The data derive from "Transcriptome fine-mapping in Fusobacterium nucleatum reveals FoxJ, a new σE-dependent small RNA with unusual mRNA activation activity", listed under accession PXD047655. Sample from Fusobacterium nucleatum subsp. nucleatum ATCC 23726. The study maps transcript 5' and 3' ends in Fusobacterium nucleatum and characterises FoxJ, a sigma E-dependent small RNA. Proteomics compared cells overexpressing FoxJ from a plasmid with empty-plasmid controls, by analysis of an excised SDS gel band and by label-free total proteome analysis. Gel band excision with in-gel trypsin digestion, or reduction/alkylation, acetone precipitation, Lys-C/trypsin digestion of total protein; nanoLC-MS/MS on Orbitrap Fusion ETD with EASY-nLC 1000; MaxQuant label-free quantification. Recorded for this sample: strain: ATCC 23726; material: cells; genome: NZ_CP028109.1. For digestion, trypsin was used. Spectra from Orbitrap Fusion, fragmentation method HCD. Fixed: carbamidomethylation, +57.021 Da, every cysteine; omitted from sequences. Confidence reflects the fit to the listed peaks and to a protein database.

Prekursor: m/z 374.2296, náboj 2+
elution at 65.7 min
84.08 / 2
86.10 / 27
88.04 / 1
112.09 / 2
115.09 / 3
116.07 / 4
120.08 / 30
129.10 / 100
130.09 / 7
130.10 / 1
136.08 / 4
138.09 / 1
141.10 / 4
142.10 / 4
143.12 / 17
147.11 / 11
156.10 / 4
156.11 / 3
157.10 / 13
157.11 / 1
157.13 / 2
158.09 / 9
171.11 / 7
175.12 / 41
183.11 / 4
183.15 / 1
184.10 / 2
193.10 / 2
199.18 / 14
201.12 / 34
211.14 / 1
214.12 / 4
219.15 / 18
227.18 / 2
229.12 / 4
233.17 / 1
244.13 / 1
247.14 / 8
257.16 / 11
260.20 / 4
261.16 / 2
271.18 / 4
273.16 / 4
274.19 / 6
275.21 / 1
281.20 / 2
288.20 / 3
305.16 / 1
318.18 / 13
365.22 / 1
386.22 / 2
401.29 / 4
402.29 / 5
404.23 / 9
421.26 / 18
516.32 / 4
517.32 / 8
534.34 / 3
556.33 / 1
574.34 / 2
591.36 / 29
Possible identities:
#1 GVGIFVR	0.99
Modified residues: none | Calculated monoisotopic mass: 746.4439 Da | Matched intensity: 71% | Backbone bonds with an ion: 5 of 6 | Protein match: Outer membrane autotransporter barrel domain protein (HMPREF0397_0489, D5RBA4) | Species: Fusobacterium nucleatum | Precursor neutral mass: 746.445 Da | Order not shown by the fragments: G1-V2
Peak annotations:
- a2+, 129.10
- y1+, 175.12
- imm F, 120.08
- y5+, 591.36
- imm L/I, 86.10
- y3+, 421.26
- int FV-CO, 219.15
- int GI-CO, 143.12
- b2+, 157.10
- int GIF, 318.18
- y2-NH3+, 257.16
- y3-NH3+, 404.23
- y1-NH3+, 158.09
- y4-NH3+, 517.32
- int FV, 247.14
- int GI, 171.11
- y2+, 274.19
- b3+, 214.12
- y4+, 534.34
- imm R-NH3, 112.09
- int IF, 261.16
- y5-NH3+, 574.34
- int IF-CO, 233.17
- precursor-H2O++, 365.22
- y1-H2O+, 157.11